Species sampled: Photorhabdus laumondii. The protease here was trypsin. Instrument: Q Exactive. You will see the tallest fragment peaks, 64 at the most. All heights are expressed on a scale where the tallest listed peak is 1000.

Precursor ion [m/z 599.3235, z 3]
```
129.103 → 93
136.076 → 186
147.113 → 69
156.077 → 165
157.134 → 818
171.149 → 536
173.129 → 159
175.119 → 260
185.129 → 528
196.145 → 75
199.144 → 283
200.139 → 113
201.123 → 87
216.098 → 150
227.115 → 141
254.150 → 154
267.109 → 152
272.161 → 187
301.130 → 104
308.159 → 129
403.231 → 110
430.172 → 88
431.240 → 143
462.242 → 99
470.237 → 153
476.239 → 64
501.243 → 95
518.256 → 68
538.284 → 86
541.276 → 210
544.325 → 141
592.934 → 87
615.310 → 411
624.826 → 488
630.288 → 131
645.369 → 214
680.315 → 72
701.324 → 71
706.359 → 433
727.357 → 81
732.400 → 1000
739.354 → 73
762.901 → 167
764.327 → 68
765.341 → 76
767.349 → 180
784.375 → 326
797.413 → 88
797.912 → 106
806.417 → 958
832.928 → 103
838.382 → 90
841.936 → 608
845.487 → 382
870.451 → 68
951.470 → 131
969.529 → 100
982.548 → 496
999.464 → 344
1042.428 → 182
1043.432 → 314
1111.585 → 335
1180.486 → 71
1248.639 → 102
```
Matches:
  LASLYHEHISTLQQR	0.99
Bond coverage: 13 of 14 | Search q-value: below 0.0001
Peaks accounted for:
136.076: Imm-Y
157.134: a2
173.129: SL-28 internal
175.119: y1
185.129: b2
201.123: SL internal
254.150: b3-18
267.109: HE internal
272.161: b3
301.130: YH internal
430.172: YHE internal
431.240: y3
476.239: b8^2
501.243: SLYH internal
544.325: y4
624.826: y10^2
645.369: y5
706.359: y11^2
732.400: y6
762.901: y12^2
797.413: y13-18^2
797.912: y13-18^2 iso1
806.417: y13^2
832.928: y14-18^2
841.936: y14^2
845.487: y7
951.470: b8
982.548: y8
1111.585: y9
1248.639: y10